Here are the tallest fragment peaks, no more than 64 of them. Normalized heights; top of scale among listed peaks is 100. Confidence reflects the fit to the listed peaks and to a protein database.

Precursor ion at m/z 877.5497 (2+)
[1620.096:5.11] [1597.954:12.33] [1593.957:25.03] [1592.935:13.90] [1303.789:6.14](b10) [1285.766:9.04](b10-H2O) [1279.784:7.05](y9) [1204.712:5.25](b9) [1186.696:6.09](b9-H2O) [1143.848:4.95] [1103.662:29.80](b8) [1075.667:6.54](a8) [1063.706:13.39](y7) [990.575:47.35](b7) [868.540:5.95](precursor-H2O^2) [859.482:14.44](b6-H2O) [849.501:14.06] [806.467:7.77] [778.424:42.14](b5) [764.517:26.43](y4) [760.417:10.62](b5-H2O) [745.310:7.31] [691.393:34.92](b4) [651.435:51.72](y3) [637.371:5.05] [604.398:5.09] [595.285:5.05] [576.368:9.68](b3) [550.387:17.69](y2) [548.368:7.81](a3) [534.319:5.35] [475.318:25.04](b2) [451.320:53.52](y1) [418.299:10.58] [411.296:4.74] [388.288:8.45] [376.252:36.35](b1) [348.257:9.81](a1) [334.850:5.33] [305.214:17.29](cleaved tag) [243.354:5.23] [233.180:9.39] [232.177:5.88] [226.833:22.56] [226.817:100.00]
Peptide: [TMTpro]-AVTDSVLITVK[TMTpro]
ID confidence: 99%
PTMs: a TMTpro tag on the N-terminus and a TMTpro tag on K11 | Chemical formula: C67[13C]14H142N14[15N]4O23 | Monoisotopic mass: 1753.0846 Da | Precursor mass error: +0.1 ppm | Share of listed intensity explained: 64% | Cleavages seen: 9 of 10 | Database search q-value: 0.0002 | Precursor neutral mass: 1753.085 Da | Stretches of unproven order: V6-L7

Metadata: For digestion, trypsin was used. Data were collected on Orbitrap Fusion Lumos.